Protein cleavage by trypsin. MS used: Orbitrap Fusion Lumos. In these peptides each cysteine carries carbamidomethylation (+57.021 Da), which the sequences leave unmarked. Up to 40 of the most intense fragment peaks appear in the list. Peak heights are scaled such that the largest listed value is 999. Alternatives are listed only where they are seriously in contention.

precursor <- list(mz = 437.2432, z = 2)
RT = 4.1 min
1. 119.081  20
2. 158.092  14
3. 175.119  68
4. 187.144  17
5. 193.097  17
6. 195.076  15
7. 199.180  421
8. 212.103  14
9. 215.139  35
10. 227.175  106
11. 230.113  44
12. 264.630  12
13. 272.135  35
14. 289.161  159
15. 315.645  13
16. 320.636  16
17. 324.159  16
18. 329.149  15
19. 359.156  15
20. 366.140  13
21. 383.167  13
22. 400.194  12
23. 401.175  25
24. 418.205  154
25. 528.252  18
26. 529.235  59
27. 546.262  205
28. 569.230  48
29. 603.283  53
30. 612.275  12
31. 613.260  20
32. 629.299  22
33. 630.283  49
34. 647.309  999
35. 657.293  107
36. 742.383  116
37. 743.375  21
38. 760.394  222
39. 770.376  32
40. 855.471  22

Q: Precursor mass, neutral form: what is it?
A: M = (m/z − 1.00728) × 2 = 872.472 Da.

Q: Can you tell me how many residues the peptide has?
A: Its length is 7 residues.

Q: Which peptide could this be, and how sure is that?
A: LLTQENR
How sure: 0.99
Competing matches: n/a

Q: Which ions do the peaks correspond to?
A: 158.092 y1-NH3+, 175.119 y1+, 187.144 int(LT-CO), 199.180 a2+, 212.103 int(TQ-H2O), 215.139 int(LT), 227.175 b2+, 230.113 int(TQ), 264.630 y4-H2O++, 272.135 y2-NH3+, 289.161 y2+, 315.645 y5-NH3++, 324.159 y5++, 359.156 int(TQE), 400.194 y3-H2O+, 401.175 y3-NH3+, 418.205 y3+, 528.252 y4-H2O+, 529.235 y4-NH3+, 546.262 y4+, 629.299 y5-H2O+, 630.283 y5-NH3+, 647.309 y5+, 742.383 y6-H2O+, 760.394 y6+

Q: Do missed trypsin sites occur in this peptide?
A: None present.

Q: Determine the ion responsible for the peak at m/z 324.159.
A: The signal at m/z 324.159 corresponds to y5++, namely the last 5 residues (TQENR), charge 2+.

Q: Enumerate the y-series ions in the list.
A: y1, y2, y3, y4, y5 and y6.